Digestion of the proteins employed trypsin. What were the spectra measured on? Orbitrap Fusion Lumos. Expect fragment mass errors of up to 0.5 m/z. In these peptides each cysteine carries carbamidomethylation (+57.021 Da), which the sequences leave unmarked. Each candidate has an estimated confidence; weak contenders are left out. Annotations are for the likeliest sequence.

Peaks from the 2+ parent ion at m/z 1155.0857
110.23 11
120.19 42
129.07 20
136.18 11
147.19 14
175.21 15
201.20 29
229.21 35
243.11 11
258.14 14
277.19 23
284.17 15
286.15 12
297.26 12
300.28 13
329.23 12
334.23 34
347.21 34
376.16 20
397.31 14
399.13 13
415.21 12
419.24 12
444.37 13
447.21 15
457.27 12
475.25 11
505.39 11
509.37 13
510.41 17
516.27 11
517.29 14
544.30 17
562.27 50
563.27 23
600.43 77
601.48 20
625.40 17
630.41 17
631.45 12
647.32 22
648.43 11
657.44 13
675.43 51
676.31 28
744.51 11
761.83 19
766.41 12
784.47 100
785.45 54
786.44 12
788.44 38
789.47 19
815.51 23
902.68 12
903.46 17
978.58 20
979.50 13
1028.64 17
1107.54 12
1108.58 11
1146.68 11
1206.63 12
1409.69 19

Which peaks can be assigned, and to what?
147.19: y1+ +K | 347.21: y3+ +AE | 600.43: y6+ +PGV | 784.47: y8+ +PS | 978.58: y10+ +GH | 1107.54: y11+ +E | 1206.63: y12+ +V | 229.21: b2+ +DL | 376.16: b3+ +F | 505.39: b4+ +E | 562.27: b5+ +G | 675.43: b6+ +L | 788.44: b7+ +L | 129.07: y1-H2O+ | 329.23: y3-H2O+ | 766.41: y8-H2O+ | 544.30: b5-H2O+ | 657.44: b6-H2O+ | 201.20: a2+ | 647.32: a6+ | 110.23: H immonium | 120.19: F immonium | 563.27: b5+ iso1 | 601.48: y6+ iso1 | 676.31: b6+ iso1 | 785.45: y8+ iso1 | 789.47: b7+ iso1 | 979.50: y10+ iso1

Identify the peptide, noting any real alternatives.
- DLFEGLLISDVEGHPSPGVAEK | 0.99